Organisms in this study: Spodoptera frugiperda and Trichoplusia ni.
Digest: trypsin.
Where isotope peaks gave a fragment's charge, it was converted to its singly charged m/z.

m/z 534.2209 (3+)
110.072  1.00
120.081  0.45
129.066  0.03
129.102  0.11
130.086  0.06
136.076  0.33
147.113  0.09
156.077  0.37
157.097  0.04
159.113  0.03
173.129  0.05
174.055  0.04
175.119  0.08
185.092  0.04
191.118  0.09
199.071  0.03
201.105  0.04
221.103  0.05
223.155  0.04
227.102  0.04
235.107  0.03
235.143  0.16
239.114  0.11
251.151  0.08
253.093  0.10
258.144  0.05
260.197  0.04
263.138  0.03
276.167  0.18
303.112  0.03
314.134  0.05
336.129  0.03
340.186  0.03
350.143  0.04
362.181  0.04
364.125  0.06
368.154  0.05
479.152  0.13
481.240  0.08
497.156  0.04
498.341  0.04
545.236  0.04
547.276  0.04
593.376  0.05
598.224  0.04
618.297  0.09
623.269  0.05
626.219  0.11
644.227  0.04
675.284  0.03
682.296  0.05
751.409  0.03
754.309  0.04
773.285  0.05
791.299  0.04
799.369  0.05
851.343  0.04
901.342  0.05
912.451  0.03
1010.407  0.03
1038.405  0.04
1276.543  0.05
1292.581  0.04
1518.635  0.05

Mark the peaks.
y1 at 156.077, y2 at 303.112, y4 at 545.236, y5 at 682.296, b4 at 497.156, b5 at 644.227, b6 at 791.299, y2-CH4SO at 239.114, y3-CH4SO at 368.154, y4-CH4SO at 481.240, y5-CH4SO at 618.297, y10-CH4SO at 1292.581, b3-H2O at 364.125, b4-H2O at 479.152, b5-H2O at 626.219, b6-H2O at 773.285, b7-H2O at 901.342, b8-H2O at 1038.405, internal HL-CO at 223.155, internal HL at 251.151, internal DH at 253.093, H immonium at 110.072, F immonium at 120.081

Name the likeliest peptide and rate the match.
EDHDFFQHLEM(+15.99)H - 0.99

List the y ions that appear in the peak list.
y1, y2, y4 and y5.

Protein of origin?
Splicing factor 3B subunit 3 (LOC118272436, A0A2H1W0W3, Spodoptera frugiperda), residues 1137 to 1148; number of other genes with the same peptide: 1.

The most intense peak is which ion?
m/z: 110.072 | Ion: H immonium | Description: the immonium ion of histidine

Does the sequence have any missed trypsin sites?
No missed sites.